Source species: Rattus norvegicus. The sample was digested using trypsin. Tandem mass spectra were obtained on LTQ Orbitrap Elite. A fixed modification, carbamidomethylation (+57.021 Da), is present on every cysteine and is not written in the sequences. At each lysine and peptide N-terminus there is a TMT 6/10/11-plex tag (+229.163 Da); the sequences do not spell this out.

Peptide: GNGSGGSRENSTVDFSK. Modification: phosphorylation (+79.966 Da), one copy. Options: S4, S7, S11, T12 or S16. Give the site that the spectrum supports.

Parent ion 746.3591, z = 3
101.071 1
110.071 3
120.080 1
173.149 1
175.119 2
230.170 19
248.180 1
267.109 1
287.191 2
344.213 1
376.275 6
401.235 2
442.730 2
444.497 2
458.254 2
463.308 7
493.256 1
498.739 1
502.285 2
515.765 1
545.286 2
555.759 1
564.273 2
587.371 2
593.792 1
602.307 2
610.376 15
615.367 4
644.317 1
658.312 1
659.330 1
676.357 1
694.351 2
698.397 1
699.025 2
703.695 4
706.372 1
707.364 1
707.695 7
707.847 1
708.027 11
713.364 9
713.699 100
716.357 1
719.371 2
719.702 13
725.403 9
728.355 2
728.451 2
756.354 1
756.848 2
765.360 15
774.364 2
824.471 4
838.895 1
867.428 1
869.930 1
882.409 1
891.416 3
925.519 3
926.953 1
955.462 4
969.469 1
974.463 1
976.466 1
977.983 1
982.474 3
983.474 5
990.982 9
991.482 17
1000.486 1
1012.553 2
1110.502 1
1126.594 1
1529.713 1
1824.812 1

The modification sits at S7, so the peptide is GNGSGGS[Phospho]RENSTVDFSK. The modification must be on S7, not on S4, to fit b4 at 545.286, b5 at 602.307 and b6 at 659.330. Checked against y10^2 at 706.372, y7 at 1012.553 and y8 at 1126.594: S7 fits, no fit for S11. Placement on S7 fits y10^2 at 706.372, y6 at 925.519 and y7 at 1012.553; placement on T12 does not.

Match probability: 99%
Annotated peaks: 120.080 -> imm(F) | 230.170 -> cleaved tag | 287.191 -> b1 | 376.275 -> y1 | 401.235 -> b2 | 442.730 -> b8-98^2 | 458.254 -> b3 | 463.308 -> y2 | 545.286 -> b4 | 564.273 -> b10-98^2 | 602.307 -> b5 | 610.376 -> y3 | 658.312 -> b12-98^2 | 659.330 -> b6 | 706.372 -> y10^2 | 707.847 -> b13-98^2 | 713.699 -> prec-98^3 | 725.403 -> y4 | 728.355 -> b7-98 | 765.360 -> b14-98^2 | 824.471 -> y5 | 838.895 -> b15-98^2 | 869.930 -> y15-98^2 | 882.409 -> b16-98^2 | 925.519 -> y6 | 926.953 -> y16-98^2 | 1012.553 -> y7 | 1126.594 -> y8 | 1529.713 -> b14-98